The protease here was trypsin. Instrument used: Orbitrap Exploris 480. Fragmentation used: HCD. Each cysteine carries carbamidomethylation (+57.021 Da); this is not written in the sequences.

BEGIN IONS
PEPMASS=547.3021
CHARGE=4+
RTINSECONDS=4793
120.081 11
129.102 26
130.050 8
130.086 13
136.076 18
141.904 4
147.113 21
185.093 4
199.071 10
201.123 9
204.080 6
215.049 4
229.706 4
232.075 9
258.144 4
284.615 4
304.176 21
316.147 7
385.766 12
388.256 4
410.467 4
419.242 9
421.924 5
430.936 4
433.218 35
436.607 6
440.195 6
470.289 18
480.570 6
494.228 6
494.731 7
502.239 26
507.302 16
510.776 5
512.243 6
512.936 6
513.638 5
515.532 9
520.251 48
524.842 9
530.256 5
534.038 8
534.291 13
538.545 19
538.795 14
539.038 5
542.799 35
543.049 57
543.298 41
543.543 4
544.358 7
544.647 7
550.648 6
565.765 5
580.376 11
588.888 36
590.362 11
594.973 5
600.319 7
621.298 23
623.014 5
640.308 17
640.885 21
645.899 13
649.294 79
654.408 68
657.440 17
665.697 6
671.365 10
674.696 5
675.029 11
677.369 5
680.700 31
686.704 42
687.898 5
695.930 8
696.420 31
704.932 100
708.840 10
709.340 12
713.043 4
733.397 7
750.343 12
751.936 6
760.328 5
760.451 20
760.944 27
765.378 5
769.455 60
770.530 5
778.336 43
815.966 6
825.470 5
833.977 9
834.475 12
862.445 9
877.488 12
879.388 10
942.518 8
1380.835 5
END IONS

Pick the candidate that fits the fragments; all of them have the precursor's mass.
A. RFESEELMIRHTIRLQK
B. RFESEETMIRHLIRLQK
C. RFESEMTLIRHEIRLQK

B, namely RFESEETMIRHLIRLQK.

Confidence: 99%
Peak assignments:
| m/z | ion |
|---|---|
| 704.93 | y11²⁺ |
| 649.29 | b5 |
| 654.41 | y10²⁺ |
| 769.46 | y12²⁺ |
| 543.05 | p-NH3⁴⁺ |
| 520.25 | b4 |
| 778.34 | b6 |
| 543.30 | p-NH3⁴⁺ 13C |
| 588.89 | y9²⁺ |
| 433.22 | b3 |
| 542.80 | p-H2O⁴⁺ |
| 696.42 | y11-NH3²⁺ |
| 680.70 | b16³⁺ |
| 760.94 | y12-NH3²⁺ |
| 502.24 | b4-H2O |
| 129.10 | y1-H2O |
| 621.30 | a5 |
| 304.18 | b2 |
| 147.11 | y1 |
| 760.45 | y12-H2O²⁺ |
| 470.29 | y11³⁺ |
| 640.31 | b10²⁺ |
| 657.44 | y5 |
| 645.90 | y10-NH3²⁺ |
| 130.09 | y1-NH3 |
| 385.77 | y6²⁺ |
| 750.34 | a6 |
| 877.49 | y14²⁺ |
| 709.34 | b11²⁺ 13C |
| 834.48 | y13²⁺ 13C |
| 580.38 | y9-NH3²⁺ |
| 120.08 | F immonium |
| 708.84 | b11²⁺ |
| 879.39 | b7 |
| 833.98 | y13²⁺ |
| 695.93 | y11-H2O²⁺ |
| 544.36 | y4 |
| 316.15 | b5-H2O²⁺ |
| 600.32 | b14³⁺ |
| 436.61 | y10³⁺ |
| 440.20 | b7²⁺ |
| 765.38 | b12²⁺ |
| 825.47 | y13-NH3²⁺ |
| 770.53 | y6 |
| 760.33 | b6-H2O |
| 677.37 | y16³⁺ |
| 258.14 | y2-NH3 |
| 388.26 | y3 |